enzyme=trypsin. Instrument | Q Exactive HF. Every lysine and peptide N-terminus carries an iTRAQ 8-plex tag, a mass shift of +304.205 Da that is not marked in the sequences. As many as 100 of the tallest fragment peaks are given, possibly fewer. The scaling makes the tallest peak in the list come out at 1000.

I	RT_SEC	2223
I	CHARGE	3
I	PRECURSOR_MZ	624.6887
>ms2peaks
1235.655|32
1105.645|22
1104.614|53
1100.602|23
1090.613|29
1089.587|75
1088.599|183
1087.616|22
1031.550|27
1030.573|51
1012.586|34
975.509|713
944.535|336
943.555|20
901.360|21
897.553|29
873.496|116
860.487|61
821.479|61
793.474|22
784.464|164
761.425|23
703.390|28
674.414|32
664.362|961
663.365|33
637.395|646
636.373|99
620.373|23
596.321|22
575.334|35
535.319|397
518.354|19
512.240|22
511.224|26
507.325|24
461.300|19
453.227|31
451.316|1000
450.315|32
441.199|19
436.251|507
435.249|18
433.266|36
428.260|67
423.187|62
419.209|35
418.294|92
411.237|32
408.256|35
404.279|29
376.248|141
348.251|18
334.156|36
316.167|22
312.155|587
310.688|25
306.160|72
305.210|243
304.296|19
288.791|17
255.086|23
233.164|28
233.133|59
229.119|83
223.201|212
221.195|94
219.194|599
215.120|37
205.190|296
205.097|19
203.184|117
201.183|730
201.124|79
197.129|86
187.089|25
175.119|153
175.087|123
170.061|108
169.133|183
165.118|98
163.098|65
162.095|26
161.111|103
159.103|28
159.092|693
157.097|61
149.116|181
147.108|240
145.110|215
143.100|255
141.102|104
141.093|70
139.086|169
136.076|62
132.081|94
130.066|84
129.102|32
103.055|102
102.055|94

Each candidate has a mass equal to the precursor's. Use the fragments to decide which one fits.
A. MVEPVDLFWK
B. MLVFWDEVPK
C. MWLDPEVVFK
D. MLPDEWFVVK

A; MVEPVDLFWK.

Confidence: 99%
What each peak is:
ion	m/z
immonium E	102.055
immonium W	159.092
internal PV-CO	169.133
internal PV	197.129
internal VE-CO	201.124
internal VE	229.119
intact tag	305.210
internal FW-CO	306.160
y2-NH3++	310.688
internal PVD	312.155
internal FW	334.156
a1+	408.256
b1+	436.251
internal EPVD	441.199
y1+	451.316
a2+	507.325
b2+	535.319
y2-NH3+	620.373
a3+	636.373
y2+	637.395
b3+	664.362
b4+	761.425
y3+	784.464
b5+	860.487
y4+	897.553
b6+	975.509
y5+	1012.586
b7+	1088.599
b8+	1235.655